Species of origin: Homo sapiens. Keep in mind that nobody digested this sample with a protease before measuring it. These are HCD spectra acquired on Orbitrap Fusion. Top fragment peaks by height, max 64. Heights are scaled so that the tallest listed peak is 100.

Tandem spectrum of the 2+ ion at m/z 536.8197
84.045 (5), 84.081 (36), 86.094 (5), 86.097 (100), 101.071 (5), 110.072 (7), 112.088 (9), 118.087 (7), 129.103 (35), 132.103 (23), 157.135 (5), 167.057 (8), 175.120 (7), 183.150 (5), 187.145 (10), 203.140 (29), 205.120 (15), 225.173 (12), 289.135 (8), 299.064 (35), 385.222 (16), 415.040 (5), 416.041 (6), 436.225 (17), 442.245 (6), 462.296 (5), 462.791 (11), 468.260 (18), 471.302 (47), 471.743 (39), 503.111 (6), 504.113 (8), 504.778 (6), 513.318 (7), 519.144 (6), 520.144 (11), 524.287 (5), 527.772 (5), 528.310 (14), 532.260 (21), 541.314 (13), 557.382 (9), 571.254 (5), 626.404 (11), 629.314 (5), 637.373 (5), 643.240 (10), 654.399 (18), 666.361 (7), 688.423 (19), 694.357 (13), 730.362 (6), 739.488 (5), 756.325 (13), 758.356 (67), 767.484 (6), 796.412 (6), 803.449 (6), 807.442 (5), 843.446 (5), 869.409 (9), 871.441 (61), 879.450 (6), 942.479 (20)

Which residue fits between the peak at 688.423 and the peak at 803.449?
With a residue mass of 115.027, aspartate (D) matches the gap of 115.026.

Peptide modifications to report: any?
No, none to report.

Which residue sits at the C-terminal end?
Methionine (M).

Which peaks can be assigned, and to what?
688.423 y6
803.449 y7
385.222 b3
442.245 b4
541.314 b5
654.399 b6
767.484 b7
462.296 b8++
289.135 y2-NH3
524.287 b5-NH3
637.373 b6-NH3
513.318 a5
626.404 a6
739.488 a7
528.310 parent-NH3++
86.097 immonium L/I
112.088 immonium R-NH3

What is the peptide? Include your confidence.
1. RIDGVLIRM | confident, 99%
Apparently also in the isolation window: RIM(ox)DPEIAL, charge 2, m/z 537.29; its peaks: y1 132.103, y2 203.140, b4 532.260, b5 629.314, b6 758.356, b7 871.441, b8 942.479